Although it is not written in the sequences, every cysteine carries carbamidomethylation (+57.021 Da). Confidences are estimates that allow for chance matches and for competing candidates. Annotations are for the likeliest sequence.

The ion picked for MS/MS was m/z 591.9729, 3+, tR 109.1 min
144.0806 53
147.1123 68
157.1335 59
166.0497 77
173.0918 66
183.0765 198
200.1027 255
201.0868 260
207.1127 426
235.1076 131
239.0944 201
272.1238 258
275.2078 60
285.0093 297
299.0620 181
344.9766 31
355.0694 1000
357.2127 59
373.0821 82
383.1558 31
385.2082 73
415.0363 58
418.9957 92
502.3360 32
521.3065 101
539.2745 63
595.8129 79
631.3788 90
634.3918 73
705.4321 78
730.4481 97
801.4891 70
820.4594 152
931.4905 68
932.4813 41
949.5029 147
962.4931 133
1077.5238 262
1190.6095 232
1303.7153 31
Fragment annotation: nothing assigned
Peptide candidates: no confident match
Measured neutral mass: 1772.897 Da

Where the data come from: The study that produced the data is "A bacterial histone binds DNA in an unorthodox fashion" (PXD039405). The sample: organism: Bdellovibrio bacteriovorus; material: cells; extract: whole cell extract; method: Q Exactive, HCD, 120 min gradient. Cleavage enzyme: trypsin. For these spectra the fragmentation method was HCD.